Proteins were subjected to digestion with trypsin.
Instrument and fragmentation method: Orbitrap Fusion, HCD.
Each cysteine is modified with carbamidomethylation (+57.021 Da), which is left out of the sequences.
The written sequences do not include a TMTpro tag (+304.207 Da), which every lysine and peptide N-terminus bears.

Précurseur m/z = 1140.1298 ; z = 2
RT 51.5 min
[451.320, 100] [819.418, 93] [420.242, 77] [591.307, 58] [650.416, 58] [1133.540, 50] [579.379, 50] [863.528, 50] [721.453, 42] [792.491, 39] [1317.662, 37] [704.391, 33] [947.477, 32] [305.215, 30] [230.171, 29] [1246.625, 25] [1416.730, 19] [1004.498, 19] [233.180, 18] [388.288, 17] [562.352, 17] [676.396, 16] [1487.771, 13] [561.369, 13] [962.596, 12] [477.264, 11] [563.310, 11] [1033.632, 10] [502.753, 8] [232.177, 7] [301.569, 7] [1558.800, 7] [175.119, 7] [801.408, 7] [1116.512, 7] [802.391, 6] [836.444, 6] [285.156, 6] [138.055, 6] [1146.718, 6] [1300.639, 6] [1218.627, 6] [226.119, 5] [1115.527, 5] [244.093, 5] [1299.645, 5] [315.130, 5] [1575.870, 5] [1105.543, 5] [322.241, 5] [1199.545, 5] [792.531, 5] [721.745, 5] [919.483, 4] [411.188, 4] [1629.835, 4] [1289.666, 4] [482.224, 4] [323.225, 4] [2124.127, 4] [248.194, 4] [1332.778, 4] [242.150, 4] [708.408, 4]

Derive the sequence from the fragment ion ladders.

Precursor m/z 1140.1298 at 2+ works out to 2278.245 Da neutral mass.

y series (read from the C-terminus; start 19.018, water plus a proton):
y1 451.320: +432.302 = K(+304.21)
y2 579.379: +128.059 = Q
y3 650.416: +71.037 = A
y4 721.453: +71.037 = A
y5 792.491: +71.038 = A
y6 863.528: +71.037 = A
y7 962.596: +99.068 = V
y8 1033.632: +71.036 = A
y9 1146.718: +113.086 = L/I
y 1332.778: +186.060 = maybe W, or A + D, or E + G; order not shown
y 1575.870: +243.092 = maybe D + Q, or E + N, or G + W; order not shown
Intact peptide (MH+) less the final y ion: 703.38 = a gap, left open

The b series goes from the N-terminus, and its starting value is a proton (1.007):
b1 420.242: +419.235 = D with the terminal +304.21
b2 477.264: +57.022 = G
b3 591.307: +114.043 = N
b4 704.391: +113.084 = L/I
b5 819.418: +115.027 = D
b6 947.477: +128.059 = Q
b7 1004.498: +57.021 = G
b8 1133.540: +129.042 = E
b9 1246.625: +113.085 = L/I
b10 1317.662: +71.037 = A
b11 1416.730: +99.068 = V
b12 1487.771: +71.041 = A
b13 1558.800: +71.029 = A
b14 1629.835: +71.035 = A
MH+ minus water minus the last b ion: 631.41 = a gap, left open

Matched peptide: DGNLDQGELAVAAAAQK. Calculated mass: 2278.241 Da. The mass differences alone cannot distinguish L from I.

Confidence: 0.99
Peak labels: internal-AVA = 242.150, internal-DQ = 244.093, internal-GNL = 285.156, tag ion = 305.215, internal-QGE = 315.130, b(1) = 420.242, y(1) = 451.320, b(2) = 477.264, y(2)-18 = 561.369, y(2)-17 = 562.352, a(3) = 563.310, y(2) = 579.379, b(3) = 591.307, y(3) = 650.416, a(4) = 676.396, b(4) = 704.391, y(4) = 721.453, y(5) = 792.491, b(5)-18 = 801.408, b(5)-17 = 802.391, b(5) = 819.418, y(6) = 863.528, a(6) = 919.483, b(6) = 947.477, y(7) = 962.596, b(7) = 1004.498, y(8) = 1033.632, a(8) = 1105.543, b(8)-18 = 1115.527, b(8)-17 = 1116.512, b(8) = 1133.540, y(9) = 1146.718, a(9) = 1218.627, b(9) = 1246.625, a(10) = 1289.666, b(10)-18 = 1299.645, b(10)-17 = 1300.639, b(10) = 1317.662, y(11) = 1332.778, b(11) = 1416.730, b(12) = 1487.771, b(13) = 1558.800, y(13) = 1575.870, b(14) = 1629.835